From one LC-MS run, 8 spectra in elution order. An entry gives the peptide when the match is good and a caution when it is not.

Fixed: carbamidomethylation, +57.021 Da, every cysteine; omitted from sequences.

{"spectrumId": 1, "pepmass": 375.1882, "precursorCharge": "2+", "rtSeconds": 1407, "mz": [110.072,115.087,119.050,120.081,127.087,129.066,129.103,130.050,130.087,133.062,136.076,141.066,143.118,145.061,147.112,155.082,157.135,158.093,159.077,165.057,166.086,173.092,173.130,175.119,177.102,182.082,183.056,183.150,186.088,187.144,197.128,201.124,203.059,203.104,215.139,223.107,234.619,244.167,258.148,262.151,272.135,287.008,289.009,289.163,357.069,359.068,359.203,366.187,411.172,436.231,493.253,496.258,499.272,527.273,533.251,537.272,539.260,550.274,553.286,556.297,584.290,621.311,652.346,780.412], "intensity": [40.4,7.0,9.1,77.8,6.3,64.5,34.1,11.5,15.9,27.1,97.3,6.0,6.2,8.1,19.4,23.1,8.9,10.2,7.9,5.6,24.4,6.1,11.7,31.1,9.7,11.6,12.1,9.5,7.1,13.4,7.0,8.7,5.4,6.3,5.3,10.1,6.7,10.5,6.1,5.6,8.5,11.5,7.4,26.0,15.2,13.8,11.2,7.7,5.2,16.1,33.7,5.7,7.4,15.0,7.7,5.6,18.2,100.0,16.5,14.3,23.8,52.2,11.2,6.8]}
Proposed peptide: GAAGGFGGR [0.99]
Precursor mass error: +0.3 ppm; Protein's organism: Homo sapiens
Fragment matches: 175.119 (y1) | 289.163 (y3) | 436.231 (y4) | 493.253 (y5) | 550.274 (y6) | 621.311 (y7) | 129.066 (b2) | 158.093 (y1-NH3) | 272.135 (y3-NH3) | 533.251 (y6-NH3) | 366.187 (p-H2O^2) | 186.088 (internal AGG) | 120.081 (imm F)

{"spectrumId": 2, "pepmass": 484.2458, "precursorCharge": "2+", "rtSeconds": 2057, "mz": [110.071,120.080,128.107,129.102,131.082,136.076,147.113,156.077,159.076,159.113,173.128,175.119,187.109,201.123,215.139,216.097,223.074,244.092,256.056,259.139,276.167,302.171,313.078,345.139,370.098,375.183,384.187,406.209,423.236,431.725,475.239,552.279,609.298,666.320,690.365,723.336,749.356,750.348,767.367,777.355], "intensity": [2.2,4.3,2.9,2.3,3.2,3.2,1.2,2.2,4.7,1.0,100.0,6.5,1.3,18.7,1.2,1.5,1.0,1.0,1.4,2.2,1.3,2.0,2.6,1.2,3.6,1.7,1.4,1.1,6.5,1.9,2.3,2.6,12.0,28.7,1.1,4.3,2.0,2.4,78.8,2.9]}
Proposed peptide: SITGGEFTR [0.99]
Precursor mass error: -0.0 ppm; Protein's organism: Homo sapiens
Fragment matches: 175.119 (y1) | 276.167 (y2) | 423.236 (y3) | 552.279 (y4) | 609.298 (y5) | 666.320 (y6) | 767.367 (y7) | 384.187 (y7^2) | 201.123 (b2) | 302.171 (b3) | 259.139 (y2-NH3) | 406.209 (y3-NH3) | 749.356 (y7-H2O) | 750.348 (y7-NH3) | 375.183 (y7-H2O^2) | 431.725 (y8-H2O^2) | 173.128 (a2) | 475.239 (p-H2O^2) | 131.082 (internal TG-CO) | 159.076 (internal TG) | 215.139 (internal IT) | 216.097 (internal TGG) | 244.092 (internal GGE) | 345.139 (internal TGGE) | 120.080 (imm F)

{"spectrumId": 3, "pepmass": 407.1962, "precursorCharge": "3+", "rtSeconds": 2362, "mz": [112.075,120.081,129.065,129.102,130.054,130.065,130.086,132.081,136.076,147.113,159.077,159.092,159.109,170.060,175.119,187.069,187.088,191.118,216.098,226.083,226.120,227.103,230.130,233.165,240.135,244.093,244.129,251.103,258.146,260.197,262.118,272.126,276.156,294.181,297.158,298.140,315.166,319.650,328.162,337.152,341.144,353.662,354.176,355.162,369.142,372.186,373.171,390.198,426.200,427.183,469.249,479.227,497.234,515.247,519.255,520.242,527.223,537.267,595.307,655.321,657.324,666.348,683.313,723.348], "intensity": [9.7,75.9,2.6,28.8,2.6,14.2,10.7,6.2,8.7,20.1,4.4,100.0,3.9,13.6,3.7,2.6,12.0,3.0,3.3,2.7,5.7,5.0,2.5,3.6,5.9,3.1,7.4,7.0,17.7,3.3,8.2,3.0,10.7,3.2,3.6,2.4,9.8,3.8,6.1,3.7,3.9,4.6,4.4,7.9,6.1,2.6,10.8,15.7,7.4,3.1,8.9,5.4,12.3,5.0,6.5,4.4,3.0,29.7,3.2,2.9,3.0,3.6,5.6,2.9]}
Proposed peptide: KDAE[Dehydrated]AWFNEK [0.85]; alternatively something else [0.15]
Precursor mass error: -0.1 ppm
Fragment matches: 147.113 (y1) | 276.156 (y2) | 390.198 (y3) | 537.267 (y4) | 723.348 (y5) | 244.129 (b2) | 315.166 (b3) | 426.200 (b4) | 497.234 (b5) | 683.313 (b6) | 129.102 (y1-H2O) | 130.086 (y1-NH3) | 258.146 (y2-H2O) | 372.186 (y3-H2O) | 373.171 (y3-NH3) | 187.088 (y3-NH3^2) | 519.255 (y4-H2O) | 520.242 (y4-NH3) | 353.662 (y5-NH3^2) | 226.120 (b2-H2O) | 227.103 (b2-NH3) | 297.158 (b3-H2O) | 298.140 (b3-NH3) | 479.227 (b5-H2O) | 655.321 (a6) | 159.077 (internal DA-CO) | 187.069 (internal DA) | 216.098 (internal NE-CO) | 226.083 (internal NE-H2O) | 244.093 (internal NE) | 262.118 (internal FN) | 369.142 (internal DAE[Dehydrated]A) | 120.081 (imm F) | 159.092 (imm W)

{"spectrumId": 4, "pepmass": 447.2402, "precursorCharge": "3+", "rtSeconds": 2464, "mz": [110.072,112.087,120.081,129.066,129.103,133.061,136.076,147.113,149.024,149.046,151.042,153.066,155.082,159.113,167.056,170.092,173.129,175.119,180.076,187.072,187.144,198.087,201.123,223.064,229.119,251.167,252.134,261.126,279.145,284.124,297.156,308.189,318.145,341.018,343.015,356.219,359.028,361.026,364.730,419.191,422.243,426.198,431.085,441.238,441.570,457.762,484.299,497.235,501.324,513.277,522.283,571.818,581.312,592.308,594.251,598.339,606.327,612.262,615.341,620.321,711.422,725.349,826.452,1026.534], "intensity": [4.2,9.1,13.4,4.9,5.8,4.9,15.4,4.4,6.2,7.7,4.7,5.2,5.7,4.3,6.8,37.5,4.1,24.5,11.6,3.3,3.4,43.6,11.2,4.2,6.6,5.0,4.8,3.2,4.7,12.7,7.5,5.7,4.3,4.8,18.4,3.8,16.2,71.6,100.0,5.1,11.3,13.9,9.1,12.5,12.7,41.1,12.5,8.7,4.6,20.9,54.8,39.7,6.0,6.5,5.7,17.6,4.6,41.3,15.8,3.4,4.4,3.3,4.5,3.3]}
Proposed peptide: QS[Dehydrated]VEADINGLRR [0.90]
Precursor mass error: -1.2 ppm
Fragment matches: 175.119 (y1) | 501.324 (y4) | 251.167 (y4^2) | 308.189 (y5^2) | 364.730 (y6^2) | 422.243 (y7^2) | 457.762 (y8^2) | 522.283 (y9^2) | 571.818 (y10^2) | 606.327 (y11^2) | 198.087 (b2) | 297.156 (b3) | 426.198 (b4) | 497.235 (b5) | 612.262 (b6) | 725.349 (b7) | 484.299 (y4-NH3) | 598.339 (y5-NH3) | 711.422 (y6-NH3) | 356.219 (y6-NH3^2) | 826.452 (y7-NH3) | 1026.534 (y9-NH3) | 513.277 (y9-H2O^2) | 180.076 (b2-H2O) | 279.145 (b3-H2O) | 594.251 (b6-H2O) | 170.092 (a2) | 441.238 (p-H2O^3) | 441.570 (p-NH3^3) | 187.072 (internal AD) | 201.123 (internal VE-CO) | 229.119 (internal VE) | 112.087 (imm R-NH3)

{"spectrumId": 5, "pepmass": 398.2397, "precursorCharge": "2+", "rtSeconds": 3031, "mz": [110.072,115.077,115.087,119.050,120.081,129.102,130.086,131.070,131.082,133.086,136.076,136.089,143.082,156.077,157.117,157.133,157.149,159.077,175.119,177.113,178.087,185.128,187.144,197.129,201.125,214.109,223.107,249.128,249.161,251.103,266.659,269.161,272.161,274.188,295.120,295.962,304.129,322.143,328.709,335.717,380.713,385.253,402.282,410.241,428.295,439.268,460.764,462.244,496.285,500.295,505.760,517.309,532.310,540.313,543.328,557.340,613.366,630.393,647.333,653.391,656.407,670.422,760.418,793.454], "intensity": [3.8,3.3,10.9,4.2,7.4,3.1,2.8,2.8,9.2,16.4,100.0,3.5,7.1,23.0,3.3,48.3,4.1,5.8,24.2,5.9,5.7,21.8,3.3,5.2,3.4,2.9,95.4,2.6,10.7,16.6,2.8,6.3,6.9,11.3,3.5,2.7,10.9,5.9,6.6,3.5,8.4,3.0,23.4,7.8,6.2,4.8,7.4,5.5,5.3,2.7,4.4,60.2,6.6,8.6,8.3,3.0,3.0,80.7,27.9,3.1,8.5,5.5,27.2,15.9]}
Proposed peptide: AALTGLLH [0.65]; alternatively something else [0.35]
Fragment matches: 156.077 (y1) | 269.161 (y2) | 439.268 (y4) | 540.313 (y5) | 653.391 (y6) | 143.082 (b2) | 115.087 (a2) | 110.072 (imm H)

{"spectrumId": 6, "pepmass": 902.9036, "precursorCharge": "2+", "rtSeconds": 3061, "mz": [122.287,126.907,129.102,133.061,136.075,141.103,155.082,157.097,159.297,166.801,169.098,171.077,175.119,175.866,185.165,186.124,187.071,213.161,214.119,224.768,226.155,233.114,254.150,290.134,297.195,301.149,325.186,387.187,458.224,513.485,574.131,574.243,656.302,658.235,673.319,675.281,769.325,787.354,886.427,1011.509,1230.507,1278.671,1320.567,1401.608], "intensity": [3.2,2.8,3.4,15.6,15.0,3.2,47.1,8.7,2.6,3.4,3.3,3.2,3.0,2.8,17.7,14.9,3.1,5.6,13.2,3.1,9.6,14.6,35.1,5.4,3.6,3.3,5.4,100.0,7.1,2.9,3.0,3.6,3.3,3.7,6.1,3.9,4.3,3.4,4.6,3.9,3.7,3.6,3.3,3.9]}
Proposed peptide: NVSTGDVNVEM[Oxidation]NAAPGVD [0.99]
Precursor mass error: -1.0 ppm; Protein's organism: Homo sapiens
Fragment matches: 233.114 (y2) | 290.134 (y3) | 387.187 (y4) | 458.224 (y5) | 214.119 (b2) | 301.149 (b3) | 574.243 (b6) | 673.319 (b7) | 787.354 (b8) | 886.427 (b9) | 1401.608 (b14-NH3) | 186.124 (a2) | 129.102 (internal GV-CO) | 141.103 (internal AP-CO) | 155.082 (internal PG) | 157.097 (internal GV) | 169.098 (internal AP) | 254.150 (internal PGV) | 325.186 (internal APGV)

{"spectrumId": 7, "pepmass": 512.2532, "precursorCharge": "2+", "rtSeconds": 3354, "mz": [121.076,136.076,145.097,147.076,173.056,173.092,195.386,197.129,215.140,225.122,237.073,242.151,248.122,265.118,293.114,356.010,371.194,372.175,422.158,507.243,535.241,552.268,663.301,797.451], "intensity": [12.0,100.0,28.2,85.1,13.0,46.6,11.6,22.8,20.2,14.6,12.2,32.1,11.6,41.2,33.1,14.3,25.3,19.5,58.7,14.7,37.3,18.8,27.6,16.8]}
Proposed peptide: YEELQITAG [0.99]
Precursor mass error: -0.2 ppm
Fragment matches: 147.076 (y2) | 248.122 (y3) | 293.114 (b2) | 422.158 (b3) | 535.241 (b4) | 663.301 (b5) | 265.118 (a2) | 507.243 (a4) | 145.097 (internal TA-CO) | 173.092 (internal TA) | 197.129 (internal IT-H2O) | 215.140 (internal IT) | 242.151 (internal LQ) | 371.194 (internal ELQ) | 372.175 (internal EEL) | 136.076 (imm Y)

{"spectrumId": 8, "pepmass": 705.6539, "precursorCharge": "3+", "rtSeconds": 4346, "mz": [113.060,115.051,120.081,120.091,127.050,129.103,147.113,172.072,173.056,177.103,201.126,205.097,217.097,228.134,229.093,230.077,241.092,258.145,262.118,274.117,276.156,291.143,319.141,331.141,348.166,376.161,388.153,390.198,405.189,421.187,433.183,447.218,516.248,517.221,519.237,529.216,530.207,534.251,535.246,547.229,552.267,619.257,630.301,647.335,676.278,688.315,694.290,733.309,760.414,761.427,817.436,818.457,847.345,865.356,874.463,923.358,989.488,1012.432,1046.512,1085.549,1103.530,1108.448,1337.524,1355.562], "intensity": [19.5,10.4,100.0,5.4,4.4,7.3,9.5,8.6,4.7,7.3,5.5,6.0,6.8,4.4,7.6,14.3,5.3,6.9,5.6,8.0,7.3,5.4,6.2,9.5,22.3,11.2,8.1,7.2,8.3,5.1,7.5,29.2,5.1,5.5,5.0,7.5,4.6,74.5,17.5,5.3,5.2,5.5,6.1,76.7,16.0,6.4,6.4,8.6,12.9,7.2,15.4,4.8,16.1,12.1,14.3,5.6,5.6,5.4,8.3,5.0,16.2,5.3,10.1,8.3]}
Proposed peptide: GGGGGGGGGGGGGRGGGGFHSGGNRGR at M+2 [0.35]; alternatively GGGGGGGGGGGGGRGGGGFHSGGN[Deamidated]RGR at M+1 [0.10]; alternatively something else [0.55]
Fragment matches, assuming the first: 115.051 (b2) | 172.072 (b3) | 229.093 (b4) | 1012.432 (b16) | 1108.448 (b18-H2O) | 120.081 (imm F)

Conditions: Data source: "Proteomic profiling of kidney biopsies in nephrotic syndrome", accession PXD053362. Taxon: Homo sapiens. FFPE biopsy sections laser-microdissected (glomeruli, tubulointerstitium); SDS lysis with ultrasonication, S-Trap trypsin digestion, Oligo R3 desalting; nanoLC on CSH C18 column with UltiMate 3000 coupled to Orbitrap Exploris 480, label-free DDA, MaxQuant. Sample conditions: material: laser-microdissected kidney biopsy tissue (FFPE); clinical group: idiopathic nephrotic syndrome. Protease used: trypsin. MS instrument: Orbitrap Exploris 480 | fragmentation: HCD.